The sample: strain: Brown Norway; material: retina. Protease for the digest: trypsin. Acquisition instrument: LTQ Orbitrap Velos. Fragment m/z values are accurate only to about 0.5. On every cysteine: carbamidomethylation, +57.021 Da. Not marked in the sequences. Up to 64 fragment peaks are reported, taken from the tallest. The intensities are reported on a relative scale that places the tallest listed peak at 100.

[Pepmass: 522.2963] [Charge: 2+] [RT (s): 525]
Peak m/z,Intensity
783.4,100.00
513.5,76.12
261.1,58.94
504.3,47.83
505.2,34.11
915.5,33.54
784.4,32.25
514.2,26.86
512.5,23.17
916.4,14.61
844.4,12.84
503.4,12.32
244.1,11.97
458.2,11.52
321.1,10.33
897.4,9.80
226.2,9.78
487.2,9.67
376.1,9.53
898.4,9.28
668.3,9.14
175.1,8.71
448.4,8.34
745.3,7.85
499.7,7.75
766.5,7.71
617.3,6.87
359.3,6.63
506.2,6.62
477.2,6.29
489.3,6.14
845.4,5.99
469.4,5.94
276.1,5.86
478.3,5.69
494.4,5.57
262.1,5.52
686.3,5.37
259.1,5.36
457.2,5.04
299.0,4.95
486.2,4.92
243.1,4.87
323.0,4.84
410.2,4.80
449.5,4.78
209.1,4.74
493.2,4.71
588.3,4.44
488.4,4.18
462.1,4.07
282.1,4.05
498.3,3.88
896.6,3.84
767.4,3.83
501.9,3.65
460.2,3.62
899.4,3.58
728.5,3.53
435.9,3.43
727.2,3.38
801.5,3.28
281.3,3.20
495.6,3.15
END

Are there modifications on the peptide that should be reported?
No, nothing to report.

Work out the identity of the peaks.
| m/z | ion |
|---|---|
| 261.1 | y2 +NK |
| 376.1 | y3 +D |
| 489.3 | y4 +L |
| 617.3 | y5 +Q |
| 745.3 | y6 +Q |
| 844.4 | y7 +V |
| 915.5 | y8 +A |
| 458.2 | y8(2+) |
| 668.3 | b6 |
| 783.4 | b7 +D |
| 897.4 | b8 +N |
| 243.1 | y2-H2O |
| 244.1 | y2-NH3 |
| 727.2 | y6-H2O |
| 281.3 | b3-H2O |
| 282.1 | b3-NH3 |
| 410.2 | b4-NH3 |
| 766.5 | b7-NH3 |
| 513.5 | p-H2O(2+) |
| 767.4 | b7-NH3+i |
| 784.4 | b7+i |
| 845.4 | y7+i |
| 916.4 | y8+i |

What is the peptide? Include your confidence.
KAVQQLDNK (firm)

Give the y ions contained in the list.
y2, y3, y4, y5, y6, y7 and y8.

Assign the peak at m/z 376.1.
What appears at m/z 376.1 is y3, namely the last 3 residues (DNK), charge 1+.